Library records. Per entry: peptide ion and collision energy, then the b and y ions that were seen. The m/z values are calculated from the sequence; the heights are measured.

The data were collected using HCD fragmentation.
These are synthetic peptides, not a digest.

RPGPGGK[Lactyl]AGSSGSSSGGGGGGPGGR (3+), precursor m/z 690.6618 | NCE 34
175.119 39 y1
254.161 28 b2
469.246 28 b10++
500.258 24 y6
614.300 25 y8
671.322 100 y9
700.332 31 b16++
722.394 25 b7
728.343 99 y10
793.432 35 b8
815.375 65 y11
902.407 60 y12
937.485 37 b10
1168.571 37 b13
1277.547 23 y17

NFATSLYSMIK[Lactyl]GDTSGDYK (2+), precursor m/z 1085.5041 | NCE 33
147.113 11 y1
262.119 91 b2
310.176 44 y2
333.156 67 b3
425.203 6 y3
434.203 15 b4
482.225 19 y4
521.235 4 b5
569.257 27 y5
634.320 8 b6
670.304 56 y6
785.331 22 y7
797.383 5 b7
842.353 100 y8
884.415 2 b8
1012.451 1 b18++
1042.469 72 y9
1155.553 34 y10
1286.593 22 y11
1373.625 57 y12
1536.689 43 y13
1649.773 8 y14
1736.805 8 y15
1837.852 6 y16
1908.890 2 y17

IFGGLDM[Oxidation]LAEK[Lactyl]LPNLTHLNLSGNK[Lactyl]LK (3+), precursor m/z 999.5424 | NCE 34
147.113 25 y1
260.197 20 y2
261.160 65 b2
318.181 8 b3
375.203 29 b4
598.343 13 y10++
631.377 22 y5
648.867 4 y11++
718.409 37 y6
737.387 6 b13++
750.349 14 b7
762.431 6 y13++
810.957 97 y14++
831.493 17 y7
867.499 28 y15++
945.536 60 y8
967.557 21 y16++
1032.078 18 y17++
1058.620 51 y9
1067.597 23 y18++
1124.139 12 y19++
1195.679 59 y10
1263.629 8 b11
1296.727 34 y11
1409.811 13 y12
1523.854 9 y13
1620.907 100 y14
1733.991 13 y15

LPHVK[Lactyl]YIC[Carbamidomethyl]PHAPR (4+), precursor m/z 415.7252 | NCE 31
175.119 84 y1
240.638 9 y4++
272.172 28 y2
289.164 38 y5++
324.197 7 b5++
343.209 31 y3
369.179 16 y6++
447.271 7 b4
480.268 22 y4
516.270 1 y12+++
577.320 100 y5
737.351 1 y6
810.451 18 b6